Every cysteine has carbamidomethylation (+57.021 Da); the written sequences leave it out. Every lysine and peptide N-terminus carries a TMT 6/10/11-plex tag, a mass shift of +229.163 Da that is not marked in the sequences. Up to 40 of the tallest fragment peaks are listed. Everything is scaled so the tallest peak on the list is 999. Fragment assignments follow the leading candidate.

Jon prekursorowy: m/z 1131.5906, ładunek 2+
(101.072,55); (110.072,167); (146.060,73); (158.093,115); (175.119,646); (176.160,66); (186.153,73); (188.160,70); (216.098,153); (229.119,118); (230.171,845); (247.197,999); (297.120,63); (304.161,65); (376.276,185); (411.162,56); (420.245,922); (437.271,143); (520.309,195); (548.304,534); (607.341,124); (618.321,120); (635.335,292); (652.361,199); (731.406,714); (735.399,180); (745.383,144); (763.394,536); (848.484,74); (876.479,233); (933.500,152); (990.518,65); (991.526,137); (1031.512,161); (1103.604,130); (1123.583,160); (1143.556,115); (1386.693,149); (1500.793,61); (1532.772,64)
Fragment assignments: [(175.119, "y1+"), (304.161, "y2+"), (618.321, "y5+"), (731.406, "y6+"), (1031.512, "y9+"), (1386.693, "y13+"), (420.245, "b1+"), (548.304, "b2+"), (635.335, "b3+"), (763.394, "b4+"), (876.479, "b5+"), (933.500, "b6+"), (990.518, "b7+"), (1103.604, "b8+"), (158.093, "y1-NH3+"), (745.383, "b4-H2O+"), (520.309, "a2+"), (607.341, "a3+"), (735.399, "a4+"), (848.484, "a5+"), (216.098, "int QS"), (229.119, "int DL"), (101.072, "immonium Q"), (230.171, "whole tag")]
ID: W(kyn)QSQLGGLQGQDLSQVER
Estimated confidence: fairly confident
Mods: oxidation to kynurenine on W1; Formula: C93[13C]4H157N28[15N]O33; Calculated monoisotopic mass: 2261.1603 Da; Matched intensity: 72%; Bond coverage: 13 of 17; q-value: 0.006; Source protein: Laminin subunit alpha-5 (Lama5, Q61001); Protein positions: 2662-2679; Organism: Mus musculus; Measured neutral mass: 2261.167 Da; Residues whose order the peaks leave open: G10-D12, S14-V16

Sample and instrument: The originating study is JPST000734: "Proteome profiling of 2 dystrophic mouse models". Biological source: Mus musculus. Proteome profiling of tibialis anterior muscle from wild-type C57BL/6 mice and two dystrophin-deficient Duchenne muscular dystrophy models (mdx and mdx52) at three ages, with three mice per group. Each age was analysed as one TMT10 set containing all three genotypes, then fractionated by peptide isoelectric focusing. Experimental condition: strain: C57BL/6 background; material: tibialis anterior muscle; health: mixed: healthy and Duchenne muscular dystrophy models; time: 16 weeks of age; multiplexed genotypes: wild type, mdx, mdx52 (3 mice each); fraction: IEF fraction 39. The proteins had been digested by trypsin. Fragmentation: HCD; instrument: Q Exactive.